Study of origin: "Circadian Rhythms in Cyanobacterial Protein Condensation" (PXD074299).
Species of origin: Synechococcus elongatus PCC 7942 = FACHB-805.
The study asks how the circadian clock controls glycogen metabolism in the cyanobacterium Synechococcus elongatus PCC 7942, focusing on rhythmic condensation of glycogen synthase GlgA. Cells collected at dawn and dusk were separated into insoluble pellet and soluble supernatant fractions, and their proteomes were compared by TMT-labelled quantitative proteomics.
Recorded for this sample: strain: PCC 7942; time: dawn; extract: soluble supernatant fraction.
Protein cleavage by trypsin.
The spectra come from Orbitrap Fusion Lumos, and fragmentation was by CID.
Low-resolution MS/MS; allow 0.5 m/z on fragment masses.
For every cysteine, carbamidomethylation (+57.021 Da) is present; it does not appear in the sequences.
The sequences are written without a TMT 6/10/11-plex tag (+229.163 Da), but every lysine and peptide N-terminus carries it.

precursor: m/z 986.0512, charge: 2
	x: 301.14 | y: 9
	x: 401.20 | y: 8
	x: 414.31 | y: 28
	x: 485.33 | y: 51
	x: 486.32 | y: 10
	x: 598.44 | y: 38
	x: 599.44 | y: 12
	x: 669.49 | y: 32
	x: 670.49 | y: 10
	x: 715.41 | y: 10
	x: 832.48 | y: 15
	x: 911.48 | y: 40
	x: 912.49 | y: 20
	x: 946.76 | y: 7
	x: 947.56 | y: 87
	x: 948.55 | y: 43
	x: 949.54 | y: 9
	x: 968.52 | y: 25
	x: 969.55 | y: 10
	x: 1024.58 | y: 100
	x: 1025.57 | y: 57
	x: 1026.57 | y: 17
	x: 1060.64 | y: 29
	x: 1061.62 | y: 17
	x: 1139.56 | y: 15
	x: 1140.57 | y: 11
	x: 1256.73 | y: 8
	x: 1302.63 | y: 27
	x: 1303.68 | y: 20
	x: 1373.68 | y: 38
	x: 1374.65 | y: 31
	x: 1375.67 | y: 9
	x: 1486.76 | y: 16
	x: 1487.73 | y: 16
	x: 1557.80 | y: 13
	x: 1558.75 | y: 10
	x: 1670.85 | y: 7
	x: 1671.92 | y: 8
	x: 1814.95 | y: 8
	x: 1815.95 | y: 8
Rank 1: ALAIAYDLPVWQPER 99%
PTMs: only the fixed ones; Molecular formula: C90[13C]4H144N21[15N]O24; Calculated monoisotopic mass: 1970.0828 Da; Precursor mass error: +2.5 ppm; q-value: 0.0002; Species: Synechococcus elongatus; Observed mass: 1970.088 Da; Order taken from the database: P9-V10, W11-Q12, P13-R15
Annotation:
	x: 301.14 | y: 9 | ann: b_1
	x: 401.20 | y: 8 | ann: y_3
	x: 414.31 | y: 28 | ann: b_2
	x: 485.33 | y: 51 | ann: b_3
	x: 486.32 | y: 10 | ann: b_3 M+1
	x: 598.44 | y: 38 | ann: b_4
	x: 599.44 | y: 12 | ann: b_4 M+1
	x: 669.49 | y: 32 | ann: b_5
	x: 670.49 | y: 10 | ann: b_5 M+1
	x: 715.41 | y: 10 | ann: y_5
	x: 832.48 | y: 15 | ann: b_6
	x: 911.48 | y: 40 | ann: y_7
	x: 912.49 | y: 20 | ann: y_7 M+1
	x: 946.76 | y: 7 | ann: ?
	x: 947.56 | y: 87 | ann: b_7
	x: 948.55 | y: 43 | ann: b_7 M+1
	x: 949.54 | y: 9 | ann: ?
	x: 968.52 | y: 25 | ann: ?
	x: 969.55 | y: 10 | ann: ?
	x: 1024.58 | y: 100 | ann: y_8
	x: 1025.57 | y: 57 | ann: y_8 M+1
	x: 1026.57 | y: 17 | ann: ?
	x: 1060.64 | y: 29 | ann: b_8
	x: 1061.62 | y: 17 | ann: b_8 M+1
	x: 1139.56 | y: 15 | ann: y_9
	x: 1140.57 | y: 11 | ann: y_9 M+1
	x: 1256.73 | y: 8 | ann: b_10
	x: 1302.63 | y: 27 | ann: y_10
	x: 1303.68 | y: 20 | ann: y_10 M+1
	x: 1373.68 | y: 38 | ann: y_11
	x: 1374.65 | y: 31 | ann: y_11 M+1
	x: 1375.67 | y: 9 | ann: ?
	x: 1486.76 | y: 16 | ann: y_12
	x: 1487.73 | y: 16 | ann: y_12 M+1
	x: 1557.80 | y: 13 | ann: y_13
	x: 1558.75 | y: 10 | ann: y_13 M+1
	x: 1670.85 | y: 7 | ann: y_14
	x: 1671.92 | y: 8 | ann: y_14 M+1
	x: 1814.95 | y: 8 | ann: ?
	x: 1815.95 | y: 8 | ann: ?